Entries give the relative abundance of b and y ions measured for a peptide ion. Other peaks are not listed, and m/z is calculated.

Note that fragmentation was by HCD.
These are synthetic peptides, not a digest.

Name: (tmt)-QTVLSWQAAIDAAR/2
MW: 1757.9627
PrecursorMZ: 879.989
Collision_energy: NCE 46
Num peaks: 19
175.1190 89 y1
246.1561 10 y2
317.1932 100 y3
358.2288 78 b1
432.2201 9 y4
459.2765 67 b2
545.3042 3 y5
558.3448 47 b3
616.3413 6 y6
671.4290 36 b4
687.3784 6 y7
758.4610 31 b5
815.4370 3 y8
944.5403 4 b6
1001.5163 3 y9
1072.5989 2 b7
1088.5483 4 y10
1143.6360 1 b8
1201.6324 2 y11

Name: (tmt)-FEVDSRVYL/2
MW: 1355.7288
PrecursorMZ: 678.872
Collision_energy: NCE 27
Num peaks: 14
295.1652 5 y2
377.2386 5 b1
482.2585 9 b6++
506.2812 7 b2
531.7927 5 b7++
550.3348 1 y4
605.3496 3 b3
613.3243 10 b8++
637.3668 100 y5
720.3766 93 b4
752.3937 2 y6
807.4086 1 b5
851.4622 4 y7
980.5048 3 y8

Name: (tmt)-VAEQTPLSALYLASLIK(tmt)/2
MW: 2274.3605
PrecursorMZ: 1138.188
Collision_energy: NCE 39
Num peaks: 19
329.2386 66 b1
376.2757 96 y1
400.2757 44 b2
489.3598 53 y2
529.3184 61 b3
602.4438 20 y3
657.3769 93 b4
689.4759 36 y4
758.4246 100 b5
760.5130 41 y5
873.5970 21 y6
968.5614 21 b7
1036.6604 27 y7
1055.5934 24 b8
1149.7445 16 y8
1220.7816 14 y9
1239.7146 21 b10
1307.8136 10 y10
1517.9504 35 y12